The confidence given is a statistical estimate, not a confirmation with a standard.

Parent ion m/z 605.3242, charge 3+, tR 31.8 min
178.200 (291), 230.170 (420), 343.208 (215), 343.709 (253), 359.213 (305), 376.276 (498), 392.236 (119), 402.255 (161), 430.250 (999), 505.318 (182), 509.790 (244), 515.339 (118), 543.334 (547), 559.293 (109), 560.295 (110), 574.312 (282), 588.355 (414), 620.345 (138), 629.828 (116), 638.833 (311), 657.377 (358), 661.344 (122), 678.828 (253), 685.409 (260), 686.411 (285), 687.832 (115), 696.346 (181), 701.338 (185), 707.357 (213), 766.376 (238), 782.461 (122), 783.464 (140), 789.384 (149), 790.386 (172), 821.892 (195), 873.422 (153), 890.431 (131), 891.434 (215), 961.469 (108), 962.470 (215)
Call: [+229.1629]-AEETETAAPPPDK[+229.1629]
Match confidence: 0.99
Elemental formula: C73[13C]8H130N16[15N]2O28
Mass error: -0.2 ppm
Intensity explained: 37%
Bonds covered: 9 of 12
Protein match: Serine/threonine-protein phosphatase 4 regulatory subunit 2 (Ppp4r2, Q0VGB7)
Protein positions: 273-285
Species: Mus musculus
Matched peaks: 230.17 -> tag ion; 343.21 -> y4++; 376.28 -> y1; 402.26 -> a2; 430.25 -> b2; 559.29 -> b3; 588.36 -> y3; 685.41 -> y4; 782.46 -> y5; 789.38 -> b5; 890.43 -> b6; 961.47 -> b7

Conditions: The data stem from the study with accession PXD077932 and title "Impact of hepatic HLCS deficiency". Sample source (organism): Mus musculus. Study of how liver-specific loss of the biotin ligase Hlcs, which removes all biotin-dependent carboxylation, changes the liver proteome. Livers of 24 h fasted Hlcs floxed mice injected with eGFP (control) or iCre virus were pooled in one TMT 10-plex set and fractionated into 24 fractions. Sample details: run type: fraction series; material: liver; genotype: Hlcs floxed; time: 24 h fasted; tmt mix: eGFP-injected control and iCre-injected Hlcs liver knockout; fraction: 5. Digestion was done with trypsin. The instrument was Orbitrap Fusion Lumos, and the fragmentation method was HCD.